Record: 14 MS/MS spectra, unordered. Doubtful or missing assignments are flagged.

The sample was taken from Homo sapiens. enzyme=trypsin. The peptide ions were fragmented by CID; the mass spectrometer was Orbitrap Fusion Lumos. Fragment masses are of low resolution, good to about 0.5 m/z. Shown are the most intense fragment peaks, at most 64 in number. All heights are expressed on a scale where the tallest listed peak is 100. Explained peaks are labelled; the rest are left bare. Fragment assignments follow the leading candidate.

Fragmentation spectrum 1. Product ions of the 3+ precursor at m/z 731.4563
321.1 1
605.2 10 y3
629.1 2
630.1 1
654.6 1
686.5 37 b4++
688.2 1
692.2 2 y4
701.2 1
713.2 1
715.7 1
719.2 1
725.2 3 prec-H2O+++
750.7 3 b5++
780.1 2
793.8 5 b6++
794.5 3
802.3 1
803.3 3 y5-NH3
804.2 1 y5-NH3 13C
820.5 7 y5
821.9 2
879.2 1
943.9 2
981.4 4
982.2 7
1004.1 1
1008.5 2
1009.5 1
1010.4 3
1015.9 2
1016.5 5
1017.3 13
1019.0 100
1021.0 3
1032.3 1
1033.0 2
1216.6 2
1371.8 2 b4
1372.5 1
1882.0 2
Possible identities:
- [+304.2071]-SK[+304.2071]K[+304.2071]DQSPGK[+304.2071] selected as M+1 - confident
PTMs: a TMTpro tag on the N-terminus, a TMTpro tag on K2, a TMTpro tag on K3 and a TMTpro tag on K9; Calculated monoisotopic mass: 2190.3478 Da; Intensity explained: 30%; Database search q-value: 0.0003

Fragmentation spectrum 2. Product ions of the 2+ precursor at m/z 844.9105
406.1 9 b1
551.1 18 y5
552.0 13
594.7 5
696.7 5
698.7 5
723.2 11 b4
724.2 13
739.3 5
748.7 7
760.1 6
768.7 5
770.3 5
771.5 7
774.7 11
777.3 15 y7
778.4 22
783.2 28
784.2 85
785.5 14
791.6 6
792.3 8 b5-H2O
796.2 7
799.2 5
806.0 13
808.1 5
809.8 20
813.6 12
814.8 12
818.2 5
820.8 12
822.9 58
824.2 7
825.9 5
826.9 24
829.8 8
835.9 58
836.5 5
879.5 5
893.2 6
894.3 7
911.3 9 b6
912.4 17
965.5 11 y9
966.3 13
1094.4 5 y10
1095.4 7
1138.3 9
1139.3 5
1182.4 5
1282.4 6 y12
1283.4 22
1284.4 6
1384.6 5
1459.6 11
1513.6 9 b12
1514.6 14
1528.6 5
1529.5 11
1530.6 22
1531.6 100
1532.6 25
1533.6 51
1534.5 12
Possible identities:
- [+304.2071]-TTSESTPESMSAR selected as M+1 - leaning

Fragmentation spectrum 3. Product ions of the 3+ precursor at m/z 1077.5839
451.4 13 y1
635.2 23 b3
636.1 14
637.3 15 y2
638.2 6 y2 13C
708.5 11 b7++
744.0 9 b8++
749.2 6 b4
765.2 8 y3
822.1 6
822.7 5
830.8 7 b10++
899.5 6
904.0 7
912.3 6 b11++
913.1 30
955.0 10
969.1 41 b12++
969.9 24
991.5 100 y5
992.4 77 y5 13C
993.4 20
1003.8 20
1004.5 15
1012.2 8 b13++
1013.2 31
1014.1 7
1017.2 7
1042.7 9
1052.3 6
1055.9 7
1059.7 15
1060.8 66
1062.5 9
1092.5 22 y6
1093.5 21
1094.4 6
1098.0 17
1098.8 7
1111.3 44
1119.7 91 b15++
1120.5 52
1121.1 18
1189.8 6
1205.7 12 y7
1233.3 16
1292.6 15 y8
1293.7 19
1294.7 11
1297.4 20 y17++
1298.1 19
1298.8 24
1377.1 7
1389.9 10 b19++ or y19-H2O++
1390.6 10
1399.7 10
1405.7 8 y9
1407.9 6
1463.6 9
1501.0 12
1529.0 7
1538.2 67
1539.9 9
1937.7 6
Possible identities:
- [+304.2071]-QSN[+0.9840]NK[+304.2071]YAASSYLSLTPEQWK[+304.2071] selected as M+2 - tentative
- [+304.2071]-QSNN[+0.9840]K[+304.2071]YAASSYLSLTPEQWK[+304.2071] selected as M+2 - doubtful
- [+304.2071]-Q[+0.9840]SNNK[+304.2071]YAASSYLSLTPEQWK[+304.2071] selected as M+2 - doubtful

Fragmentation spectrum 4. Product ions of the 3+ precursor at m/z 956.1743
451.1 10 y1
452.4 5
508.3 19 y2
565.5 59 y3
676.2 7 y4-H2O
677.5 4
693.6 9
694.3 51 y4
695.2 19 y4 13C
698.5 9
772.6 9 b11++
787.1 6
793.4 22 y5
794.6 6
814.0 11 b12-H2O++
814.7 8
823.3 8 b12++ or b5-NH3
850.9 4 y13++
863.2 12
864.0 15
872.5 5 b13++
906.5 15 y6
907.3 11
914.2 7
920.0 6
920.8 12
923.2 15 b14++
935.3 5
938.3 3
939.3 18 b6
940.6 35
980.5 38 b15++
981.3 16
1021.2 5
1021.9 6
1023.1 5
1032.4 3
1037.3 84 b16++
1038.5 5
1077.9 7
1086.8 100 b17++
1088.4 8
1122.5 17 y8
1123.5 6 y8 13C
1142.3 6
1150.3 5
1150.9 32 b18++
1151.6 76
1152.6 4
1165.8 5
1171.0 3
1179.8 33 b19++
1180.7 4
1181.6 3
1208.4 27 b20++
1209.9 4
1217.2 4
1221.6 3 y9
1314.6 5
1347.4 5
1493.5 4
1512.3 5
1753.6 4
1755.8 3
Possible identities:
- [+304.2071]-ANHVNVPEC[+57.0215]AFTVTDLVEGGK[+304.2071] selected as M+1 - confident
PTMs: a TMTpro tag on the N-terminus, carbamidomethylation on C9 and a TMTpro tag on K21; Calculated monoisotopic mass: 2864.4988 Da; Intensity explained: 64%; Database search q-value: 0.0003

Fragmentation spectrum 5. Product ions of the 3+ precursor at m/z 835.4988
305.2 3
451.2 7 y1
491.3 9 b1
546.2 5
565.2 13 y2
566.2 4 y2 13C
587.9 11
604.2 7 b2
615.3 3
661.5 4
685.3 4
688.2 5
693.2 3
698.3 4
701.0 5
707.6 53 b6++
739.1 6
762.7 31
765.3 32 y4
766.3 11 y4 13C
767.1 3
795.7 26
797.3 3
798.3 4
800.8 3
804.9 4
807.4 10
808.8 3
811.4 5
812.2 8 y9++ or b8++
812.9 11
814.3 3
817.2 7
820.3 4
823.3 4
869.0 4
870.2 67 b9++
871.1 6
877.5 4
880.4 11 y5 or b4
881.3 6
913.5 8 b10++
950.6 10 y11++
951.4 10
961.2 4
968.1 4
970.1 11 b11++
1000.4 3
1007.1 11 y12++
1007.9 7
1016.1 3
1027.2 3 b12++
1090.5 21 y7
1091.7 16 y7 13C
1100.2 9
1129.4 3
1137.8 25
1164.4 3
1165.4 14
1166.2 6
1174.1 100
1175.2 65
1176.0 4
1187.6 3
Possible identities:
- [+304.2071]-WLFETK[+304.2071]PLDSINK[+304.2071] selected as M+1 - confident
PTMs: a TMTpro tag on the N-terminus, a TMTpro tag on K6 and a TMTpro tag on K13; Calculated monoisotopic mass: 2502.4668 Da; Intensity explained: 40%; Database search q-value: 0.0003

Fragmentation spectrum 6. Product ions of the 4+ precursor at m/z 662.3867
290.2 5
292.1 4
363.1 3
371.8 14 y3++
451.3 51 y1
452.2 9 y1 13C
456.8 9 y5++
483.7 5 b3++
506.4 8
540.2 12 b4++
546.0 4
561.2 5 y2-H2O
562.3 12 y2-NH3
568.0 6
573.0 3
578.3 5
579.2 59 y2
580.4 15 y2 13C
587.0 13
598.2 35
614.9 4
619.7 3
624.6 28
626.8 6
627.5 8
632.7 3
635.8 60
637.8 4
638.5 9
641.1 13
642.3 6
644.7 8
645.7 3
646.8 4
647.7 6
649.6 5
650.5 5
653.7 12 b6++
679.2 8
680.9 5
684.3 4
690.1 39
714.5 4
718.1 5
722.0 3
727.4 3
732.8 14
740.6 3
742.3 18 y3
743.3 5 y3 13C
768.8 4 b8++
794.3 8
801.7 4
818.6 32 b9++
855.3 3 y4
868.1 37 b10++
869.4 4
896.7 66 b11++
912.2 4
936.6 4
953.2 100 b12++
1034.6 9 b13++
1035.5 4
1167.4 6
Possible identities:
- [+304.2071]-NK[+304.2071]DP[+15.9949]LNETVVGLYQK[+304.2071] - leaning

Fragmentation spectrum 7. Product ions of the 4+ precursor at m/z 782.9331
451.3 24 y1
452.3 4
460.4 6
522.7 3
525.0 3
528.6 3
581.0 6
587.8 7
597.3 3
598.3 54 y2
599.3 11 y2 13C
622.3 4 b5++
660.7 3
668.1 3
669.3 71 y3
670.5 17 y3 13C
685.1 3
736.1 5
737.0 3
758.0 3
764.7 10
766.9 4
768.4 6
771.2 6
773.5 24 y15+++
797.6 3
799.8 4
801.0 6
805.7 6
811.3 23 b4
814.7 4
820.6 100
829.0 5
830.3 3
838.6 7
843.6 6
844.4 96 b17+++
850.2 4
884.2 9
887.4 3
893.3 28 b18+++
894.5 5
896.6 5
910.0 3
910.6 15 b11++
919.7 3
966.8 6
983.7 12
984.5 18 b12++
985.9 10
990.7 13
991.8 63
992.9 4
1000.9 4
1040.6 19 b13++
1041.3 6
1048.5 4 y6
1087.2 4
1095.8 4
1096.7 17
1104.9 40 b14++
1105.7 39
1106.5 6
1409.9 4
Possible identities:
- [+304.2071]-FETEK[+304.2071]NNGAGYFLEHLAFK[+304.2071] selected as M+1 - leaning
- [+304.2071]-FETEK[+304.2071]NN[+0.9840]GAGYFLEHLAFK[+304.2071] - doubtful
The 1 Da shift has two readings: isotope or deamidation.

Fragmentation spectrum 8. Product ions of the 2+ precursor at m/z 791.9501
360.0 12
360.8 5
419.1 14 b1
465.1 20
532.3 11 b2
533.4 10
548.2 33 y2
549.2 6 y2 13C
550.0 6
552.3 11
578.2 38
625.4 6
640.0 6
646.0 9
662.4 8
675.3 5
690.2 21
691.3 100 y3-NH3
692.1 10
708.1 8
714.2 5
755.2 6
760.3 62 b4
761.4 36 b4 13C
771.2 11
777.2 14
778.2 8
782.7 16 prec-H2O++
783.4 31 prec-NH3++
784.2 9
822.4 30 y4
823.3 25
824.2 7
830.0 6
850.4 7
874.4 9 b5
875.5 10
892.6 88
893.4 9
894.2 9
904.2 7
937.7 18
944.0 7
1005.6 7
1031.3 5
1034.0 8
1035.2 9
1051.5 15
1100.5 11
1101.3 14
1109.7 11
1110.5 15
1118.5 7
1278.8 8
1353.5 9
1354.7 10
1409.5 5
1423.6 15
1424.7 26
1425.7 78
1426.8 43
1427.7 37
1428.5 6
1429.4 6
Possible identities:
- [+304.2071]-NILDNC[+57.0215]PK[+304.2071] selected as M+1 - confident
PTMs: a TMTpro tag on the N-terminus, carbamidomethylation on C6 and a TMTpro tag on K8; Calculated monoisotopic mass: 1580.8842 Da; Intensity explained: 31%; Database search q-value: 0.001

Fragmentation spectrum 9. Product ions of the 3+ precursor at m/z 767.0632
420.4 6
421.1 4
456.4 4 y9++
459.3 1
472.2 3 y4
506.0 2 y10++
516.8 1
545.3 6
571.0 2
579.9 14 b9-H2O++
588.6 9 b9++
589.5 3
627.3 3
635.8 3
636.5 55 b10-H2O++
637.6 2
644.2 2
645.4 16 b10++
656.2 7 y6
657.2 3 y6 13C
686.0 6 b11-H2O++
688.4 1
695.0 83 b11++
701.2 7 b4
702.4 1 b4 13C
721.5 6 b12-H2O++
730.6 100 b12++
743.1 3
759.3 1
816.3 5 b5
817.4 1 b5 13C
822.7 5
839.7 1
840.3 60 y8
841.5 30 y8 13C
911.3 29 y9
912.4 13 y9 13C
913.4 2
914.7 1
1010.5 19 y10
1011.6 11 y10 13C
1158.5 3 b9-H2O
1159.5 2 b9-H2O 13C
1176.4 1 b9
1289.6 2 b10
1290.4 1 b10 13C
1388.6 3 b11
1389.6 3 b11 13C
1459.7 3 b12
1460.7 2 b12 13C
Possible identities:
- [+304.2071]-DPALDTN[+0.9840]GSLVAPSPSPEAR - tentative

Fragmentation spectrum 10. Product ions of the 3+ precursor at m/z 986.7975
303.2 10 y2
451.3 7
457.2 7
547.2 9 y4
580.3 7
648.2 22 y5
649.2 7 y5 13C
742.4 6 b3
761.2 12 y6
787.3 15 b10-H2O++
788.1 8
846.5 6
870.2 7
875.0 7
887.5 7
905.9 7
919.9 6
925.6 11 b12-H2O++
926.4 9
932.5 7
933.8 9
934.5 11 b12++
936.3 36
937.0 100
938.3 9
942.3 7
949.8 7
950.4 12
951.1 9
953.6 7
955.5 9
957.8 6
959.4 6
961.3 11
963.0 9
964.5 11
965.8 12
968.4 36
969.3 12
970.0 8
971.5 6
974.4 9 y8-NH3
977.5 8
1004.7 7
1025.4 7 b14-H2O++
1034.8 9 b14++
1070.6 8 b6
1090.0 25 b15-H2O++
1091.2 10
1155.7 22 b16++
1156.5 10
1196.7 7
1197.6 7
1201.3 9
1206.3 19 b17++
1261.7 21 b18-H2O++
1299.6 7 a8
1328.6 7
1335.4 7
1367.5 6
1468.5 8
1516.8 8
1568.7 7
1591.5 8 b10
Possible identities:
- [+304.2071]-C[+57.0215]NYTNIQETYFEVTELTEDQR selected as M+1 - fairly confident
PTMs: a TMTpro tag on the N-terminus and carbamidomethylation on C1; Calculated monoisotopic mass: 2956.3721 Da; Intensity explained: 32%; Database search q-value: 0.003

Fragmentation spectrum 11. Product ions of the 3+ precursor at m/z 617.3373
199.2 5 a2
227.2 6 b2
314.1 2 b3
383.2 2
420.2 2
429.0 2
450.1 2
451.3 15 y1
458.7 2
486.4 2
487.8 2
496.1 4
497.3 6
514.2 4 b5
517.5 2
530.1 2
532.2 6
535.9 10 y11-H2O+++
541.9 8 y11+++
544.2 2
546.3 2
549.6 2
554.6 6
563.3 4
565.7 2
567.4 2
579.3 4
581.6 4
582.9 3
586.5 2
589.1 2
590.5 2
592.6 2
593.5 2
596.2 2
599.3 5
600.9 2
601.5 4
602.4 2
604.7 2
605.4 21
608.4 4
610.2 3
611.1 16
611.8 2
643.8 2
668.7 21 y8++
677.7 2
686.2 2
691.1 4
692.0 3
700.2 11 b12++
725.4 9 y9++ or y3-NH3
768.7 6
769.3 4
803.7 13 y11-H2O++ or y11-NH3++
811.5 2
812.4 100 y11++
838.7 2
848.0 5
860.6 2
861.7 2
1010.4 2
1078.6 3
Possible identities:
- LLSSLDIDHNQYK[+304.2071] - confident
PTMs: a TMTpro tag on K13; Calculated monoisotopic mass: 1848.9906 Da; Intensity explained: 54%; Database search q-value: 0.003

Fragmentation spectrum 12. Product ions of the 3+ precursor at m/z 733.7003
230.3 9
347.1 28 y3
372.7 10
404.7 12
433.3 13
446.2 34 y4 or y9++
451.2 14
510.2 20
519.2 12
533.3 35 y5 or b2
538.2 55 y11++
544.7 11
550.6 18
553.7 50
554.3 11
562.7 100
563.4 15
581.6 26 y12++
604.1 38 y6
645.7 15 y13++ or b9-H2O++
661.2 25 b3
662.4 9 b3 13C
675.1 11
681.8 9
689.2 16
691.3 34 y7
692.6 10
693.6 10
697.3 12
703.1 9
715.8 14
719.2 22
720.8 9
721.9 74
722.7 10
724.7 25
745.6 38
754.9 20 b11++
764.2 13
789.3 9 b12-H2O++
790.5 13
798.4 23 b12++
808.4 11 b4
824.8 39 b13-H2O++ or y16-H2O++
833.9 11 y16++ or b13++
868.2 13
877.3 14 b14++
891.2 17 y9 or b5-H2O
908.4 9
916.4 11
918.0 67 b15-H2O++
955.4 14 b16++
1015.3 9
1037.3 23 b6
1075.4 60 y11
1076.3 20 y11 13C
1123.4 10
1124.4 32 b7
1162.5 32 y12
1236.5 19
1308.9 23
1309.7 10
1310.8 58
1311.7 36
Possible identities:
- [+304.2071]-DIQM[+15.9949]TQSPSSLSASVGDR - confident
PTMs: a TMTpro tag on the N-terminus and oxidation on M4; Calculated monoisotopic mass: 2198.0810 Da; Intensity explained: 47%; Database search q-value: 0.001; Termini: one end was not made by the enzyme

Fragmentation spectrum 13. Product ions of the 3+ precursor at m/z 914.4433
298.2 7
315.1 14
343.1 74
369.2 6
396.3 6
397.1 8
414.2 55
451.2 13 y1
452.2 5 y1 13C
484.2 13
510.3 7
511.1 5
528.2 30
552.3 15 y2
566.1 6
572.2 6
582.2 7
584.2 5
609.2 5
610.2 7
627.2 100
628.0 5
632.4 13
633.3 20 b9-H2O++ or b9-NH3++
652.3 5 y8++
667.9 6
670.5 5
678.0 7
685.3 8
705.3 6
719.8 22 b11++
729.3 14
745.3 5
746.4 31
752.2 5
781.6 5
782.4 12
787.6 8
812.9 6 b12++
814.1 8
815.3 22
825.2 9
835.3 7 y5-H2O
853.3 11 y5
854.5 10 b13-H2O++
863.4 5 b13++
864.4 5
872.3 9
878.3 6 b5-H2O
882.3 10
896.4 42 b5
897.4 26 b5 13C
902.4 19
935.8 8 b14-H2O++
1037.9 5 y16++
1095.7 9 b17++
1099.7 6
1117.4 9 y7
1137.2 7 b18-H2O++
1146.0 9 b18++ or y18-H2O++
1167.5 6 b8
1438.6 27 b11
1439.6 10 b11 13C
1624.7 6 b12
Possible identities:
- [+304.2071]-QYANDN[+0.9840]GVDGVWTYDDATK[+304.2071] - tentative
- [+304.2071]-QYAN[+0.9840]DNGVDGVWTYDDATK[+304.2071] - doubtful
- [+304.2071]-Q[+0.9840]YANDNGVDGVWTYDDATK[+304.2071] - doubtful
Positional isomers that this scan does not fully resolve.

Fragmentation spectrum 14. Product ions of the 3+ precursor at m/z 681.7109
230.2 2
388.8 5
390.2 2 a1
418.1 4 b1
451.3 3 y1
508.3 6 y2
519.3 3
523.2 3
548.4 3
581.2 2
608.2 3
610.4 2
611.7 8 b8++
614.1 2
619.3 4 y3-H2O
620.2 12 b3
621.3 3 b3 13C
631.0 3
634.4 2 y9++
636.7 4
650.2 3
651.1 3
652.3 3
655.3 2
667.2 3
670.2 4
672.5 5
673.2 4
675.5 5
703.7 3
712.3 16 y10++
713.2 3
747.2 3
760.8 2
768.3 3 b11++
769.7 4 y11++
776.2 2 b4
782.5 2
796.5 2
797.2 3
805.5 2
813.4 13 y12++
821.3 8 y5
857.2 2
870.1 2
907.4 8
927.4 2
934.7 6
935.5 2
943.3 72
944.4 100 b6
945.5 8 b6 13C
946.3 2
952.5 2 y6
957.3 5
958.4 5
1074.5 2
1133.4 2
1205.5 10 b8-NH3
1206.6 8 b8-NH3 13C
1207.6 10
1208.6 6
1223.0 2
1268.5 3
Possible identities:
- [+304.2071]-ISN[+0.9840]RPAFMPSEGK[+304.2071] - tentative
- [+304.2071]-LSN[+0.9840]RPAFMPSEGK[+304.2071] - tentative
These differ only by I and L, which have the same mass.